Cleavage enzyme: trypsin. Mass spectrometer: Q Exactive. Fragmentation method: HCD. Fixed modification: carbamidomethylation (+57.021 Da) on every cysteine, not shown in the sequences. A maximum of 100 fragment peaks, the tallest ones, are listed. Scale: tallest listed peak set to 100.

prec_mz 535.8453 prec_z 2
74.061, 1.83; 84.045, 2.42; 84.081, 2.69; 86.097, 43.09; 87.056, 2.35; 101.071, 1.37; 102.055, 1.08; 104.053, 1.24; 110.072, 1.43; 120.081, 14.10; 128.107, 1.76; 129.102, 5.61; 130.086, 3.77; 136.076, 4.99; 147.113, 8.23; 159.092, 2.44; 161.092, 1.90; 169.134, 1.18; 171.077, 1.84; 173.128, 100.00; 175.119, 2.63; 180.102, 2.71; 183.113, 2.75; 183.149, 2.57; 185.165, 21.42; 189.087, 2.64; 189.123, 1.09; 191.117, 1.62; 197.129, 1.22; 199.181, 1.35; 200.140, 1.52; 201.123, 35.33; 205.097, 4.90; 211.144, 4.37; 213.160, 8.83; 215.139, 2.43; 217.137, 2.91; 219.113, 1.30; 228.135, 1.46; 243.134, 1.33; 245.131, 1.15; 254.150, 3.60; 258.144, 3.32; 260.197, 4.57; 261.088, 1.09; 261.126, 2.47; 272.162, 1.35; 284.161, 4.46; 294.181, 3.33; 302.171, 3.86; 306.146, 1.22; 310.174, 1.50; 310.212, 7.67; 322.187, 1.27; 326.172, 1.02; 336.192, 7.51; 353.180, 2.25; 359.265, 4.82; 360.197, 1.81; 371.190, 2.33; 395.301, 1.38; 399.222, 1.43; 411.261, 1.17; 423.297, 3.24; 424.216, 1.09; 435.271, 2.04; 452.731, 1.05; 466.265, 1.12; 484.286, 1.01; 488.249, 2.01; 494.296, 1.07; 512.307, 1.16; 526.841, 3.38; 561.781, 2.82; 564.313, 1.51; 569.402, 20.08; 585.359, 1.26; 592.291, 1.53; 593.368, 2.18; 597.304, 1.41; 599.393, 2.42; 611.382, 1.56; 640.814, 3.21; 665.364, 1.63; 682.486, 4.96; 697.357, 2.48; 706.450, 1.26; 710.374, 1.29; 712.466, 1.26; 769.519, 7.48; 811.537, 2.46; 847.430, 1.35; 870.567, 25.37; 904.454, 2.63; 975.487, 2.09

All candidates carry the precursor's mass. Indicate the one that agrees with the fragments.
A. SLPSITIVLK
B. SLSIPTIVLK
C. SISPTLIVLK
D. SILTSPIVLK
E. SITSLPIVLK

The answer is E. b and y ions matched: 5 for A, 5 for B, 5 for C, 6 for D and 9 for E.

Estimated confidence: confident, 99%
Matched peaks:
173.128	a2
86.097	Imm-L/I
201.123	b2
870.567	y8
569.402	y5
147.113	y1
310.212	internal-PIV
769.519	y7
129.102	y1-H2O
682.486	y6
359.265	y3
260.197	y2
284.161	b3-H2O
211.144	internal-LP
302.171	b3
130.086	y1-NH3
526.841	precursor-H2O^2+
423.297	internal-LPIV
183.113	b2-H2O
84.081	Imm-K-NH3
189.087	internal-TS
183.149	internal-LP-CO
215.139	internal-IT
371.190	b4-H2O
161.092	internal-TS-CO
171.077	internal-TS-H2O
74.061	Imm-T
399.222	internal-TSLP
197.129	internal-IT-H2O
411.261	internal-SLPI
Probable co-eluting peptide: LVLSAFAGHDTSLFK/3 at m/z 535.96, with b2 213.160, y2 294.181, y4 494.296, y6 710.374, y7 847.430, y8 904.454, y9 975.487